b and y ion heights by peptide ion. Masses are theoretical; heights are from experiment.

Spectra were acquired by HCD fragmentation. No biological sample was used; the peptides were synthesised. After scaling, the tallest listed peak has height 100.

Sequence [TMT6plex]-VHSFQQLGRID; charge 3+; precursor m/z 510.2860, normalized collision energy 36
peak 134.045 / 4 [y1]
peak 233.652 / 76 [b2^2]
peak 247.129 / 7 [y2]
peak 277.168 / 100 [b3^2]
peak 329.239 / 66 [b1]
peak 350.703 / 17 [b4^2]
peak 351.201 / 5 [y6^2]
peak 403.230 / 3 [y3]
peak 414.732 / 30 [b5^2]
peak 415.230 / 14 [y7^2]
peak 460.251 / 64 [y4]
peak 466.298 / 86 [b2]
peak 478.761 / 10 [b6^2]
peak 553.330 / 64 [b3]
peak 573.336 / 67 [y5]
peak 641.865 / 2 [b9^2]
peak 700.398 / 22 [b4]
peak 701.394 / 52 [y6]
peak 828.457 / 8 [b5]
peak 829.453 / 29 [y7]
peak 976.521 / 5 [y8]

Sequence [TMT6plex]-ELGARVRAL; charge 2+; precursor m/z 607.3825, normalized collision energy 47
peak 132.102 / 17 [y1]
peak 203.139 / 12 [y2]
peak 359.213 / 100 [b1]
peak 371.738 / 16 [y7^2]
peak 378.732 / 22 [b5^2]
peak 428.280 / 17 [y8^2]
peak 458.309 / 19 [y4]
peak 472.297 / 34 [b2]
peak 506.317 / 21 [b7^2]
peak 529.318 / 58 [b3]
peak 541.835 / 6 [b8^2]
peak 600.355 / 51 [b4]
peak 614.410 / 4 [y5]
peak 742.468 / 14 [y7]
peak 855.525 / 25 [b6]

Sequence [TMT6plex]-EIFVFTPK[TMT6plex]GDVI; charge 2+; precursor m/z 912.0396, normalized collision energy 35
peak 359.213 / 59 [b1]
peak 472.297 / 47 [b2]
peak 619.365 / 51 [b3]
peak 710.934 / 15 [b8^2]
peak 718.434 / 41 [b4]
peak 739.445 / 3 [b9^2]
peak 760.477 / 3 [y5]
peak 796.958 / 100 [b10^2]
peak 846.492 / 17 [b11^2]
peak 857.529 / 64 [y6]
peak 865.502 / 22 [b5]
peak 958.577 / 20 [y7]
peak 966.550 / 22 [b6]
peak 1105.646 / 24 [y8]
peak 1204.714 / 8 [y9]
peak 1351.782 / 10 [y10]
peak 1464.866 / 3 [y11]

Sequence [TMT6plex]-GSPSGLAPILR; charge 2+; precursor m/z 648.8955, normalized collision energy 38
peak 175.119 / 100 [y1]
peak 287.192 / 32 [b1]
peak 288.203 / 11 [y2]
peak 374.224 / 57 [b2]
peak 401.287 / 1 [y3]
peak 462.287 / 2 [y9^2]
peak 498.340 / 18 [y4]
peak 558.308 / 6 [b4]
peak 569.377 / 8 [y5]
peak 615.330 / 32 [b5]
peak 682.461 / 2 [y6]
peak 728.414 / 33 [b6]
peak 739.482 / 5 [y7]
peak 799.451 / 59 [b7]
peak 826.515 / 5 [y8]
peak 896.504 / 3 [b8]
peak 923.567 / 30 [y9]
peak 1009.588 / 12 [b9]
peak 1010.599 / 13 [y10]
peak 1122.672 / 9 [b10]

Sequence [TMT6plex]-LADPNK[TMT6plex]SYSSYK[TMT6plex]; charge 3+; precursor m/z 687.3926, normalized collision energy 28
peak 343.254 / 6 [b1]
peak 376.276 / 3 [y1]
peak 414.291 / 3 [b2]
peak 529.318 / 56 [b3]
peak 539.339 / 2 [y2]
peak 549.340 / 4 [b6^2]
peak 592.856 / 3 [b7^2]
peak 626.371 / 2 [y3]
peak 660.882 / 3 [y7^2]
peak 674.387 / 4 [b8^2]
peak 713.403 / 4 [y4]
peak 717.903 / 3 [y8^2]
peak 761.419 / 3 [b10^2]
peak 766.430 / 100 [y9^2]
peak 823.943 / 3 [y10^2]
peak 842.951 / 1 [b11^2]
peak 859.462 / 6 [y11^2]
peak 876.466 / 2 [y5]
peak 963.498 / 2 [y6]

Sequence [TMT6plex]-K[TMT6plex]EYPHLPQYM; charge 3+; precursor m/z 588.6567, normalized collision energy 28
peak 150.058 / 4 [y1]
peak 313.122 / 11 [y2]
peak 358.739 / 2 [b2^2]
peak 440.271 / 5 [b3^2]
peak 441.180 / 1 [y3]
peak 488.797 / 4 [b4^2]
peak 538.233 / 33 [y4]
peak 557.326 / 97 [b5^2]
peak 613.869 / 100 [b6^2]
peak 651.317 / 3 [y5]
peak 662.395 / 2 [b7^2]
peak 726.424 / 15 [b8^2]
peak 807.956 / 1 [b9^2]
peak 879.534 / 1 [b3]